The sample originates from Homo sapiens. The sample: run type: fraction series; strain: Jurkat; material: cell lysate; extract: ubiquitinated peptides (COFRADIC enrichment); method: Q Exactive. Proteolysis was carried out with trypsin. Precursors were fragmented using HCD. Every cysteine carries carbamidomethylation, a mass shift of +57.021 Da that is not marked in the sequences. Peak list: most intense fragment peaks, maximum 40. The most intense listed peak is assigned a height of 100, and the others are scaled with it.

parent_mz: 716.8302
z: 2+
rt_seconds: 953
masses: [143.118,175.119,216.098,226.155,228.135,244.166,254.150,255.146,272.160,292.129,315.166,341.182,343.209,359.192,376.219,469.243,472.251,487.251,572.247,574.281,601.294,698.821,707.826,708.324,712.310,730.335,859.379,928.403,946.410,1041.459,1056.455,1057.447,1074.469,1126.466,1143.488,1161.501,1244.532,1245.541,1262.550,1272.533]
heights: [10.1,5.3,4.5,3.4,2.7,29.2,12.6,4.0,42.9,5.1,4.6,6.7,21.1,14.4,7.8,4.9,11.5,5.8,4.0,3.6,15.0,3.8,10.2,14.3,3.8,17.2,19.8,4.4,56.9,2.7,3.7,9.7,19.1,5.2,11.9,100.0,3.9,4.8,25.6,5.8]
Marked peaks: 143.12 (a_1), 175.12 (y_1), 216.10 (internal SQ), 244.17 (a_2), 254.15 (b_2-H2O), 255.15 (y_2-NH3), 272.16 (b_2), 341.18 (b_3-H2O), 343.21 (y_3), 359.19 (b_3), 469.24 (b_4-H2O), 472.25 (y_4), 487.25 (b_4), 572.25 (b_10-H2O++), 574.28 (b_5), 601.29 (y_5), 707.83 (p-H2O++), 708.32 (p-NH3++), 730.34 (y_6), 859.38 (y_7), 928.40 (y_8-H2O), 946.41 (y_8), 1056.46 (y_9-H2O), 1057.45 (y_9-NH3), 1074.47 (y_9), 1143.49 (b_10-H2O), 1244.53 (y_11-H2O), 1245.54 (y_11-H2O iso1), 1262.55 (y_11)
Possible identities:
1. [Acetyl]-KTSQSEEEEAPR (highly likely, 85%)
2. K[Acetyl]TSQSEEEEAPR (less likely, 15%)
The fragments leave the site open.
PTMs: acetylation on the N-terminus; Monoisotopic mass: 1431.6478 Da; Precursor error: -1.3 ppm; Backbone bonds with an ion: 10 of 11; Taxon: Homo sapiens; Measured neutral mass: 1431.646 Da